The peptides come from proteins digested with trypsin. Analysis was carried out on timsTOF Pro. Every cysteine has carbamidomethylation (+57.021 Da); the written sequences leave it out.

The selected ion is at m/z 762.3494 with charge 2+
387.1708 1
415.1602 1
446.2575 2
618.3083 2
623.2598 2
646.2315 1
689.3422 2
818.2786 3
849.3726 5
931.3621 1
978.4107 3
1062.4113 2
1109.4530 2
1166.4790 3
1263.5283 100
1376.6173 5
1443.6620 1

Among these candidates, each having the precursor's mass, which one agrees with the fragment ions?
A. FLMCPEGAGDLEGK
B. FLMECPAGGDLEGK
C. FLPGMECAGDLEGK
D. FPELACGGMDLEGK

FLPGMECAGDLEGK, option C. Matched b and y ions: 5 for A, 5 for B, 9 for C and 2 for D.

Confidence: confident, 99%
Peaks accounted for:
415.16  internal PGME
446.26  y4
618.31  y6
623.26  y12-H2O^2+
646.23  internal PGMECA
689.34  y7
849.37  y8
978.41  y9
1109.45  y10
1166.48  y11
1263.53  y12
1376.62  y13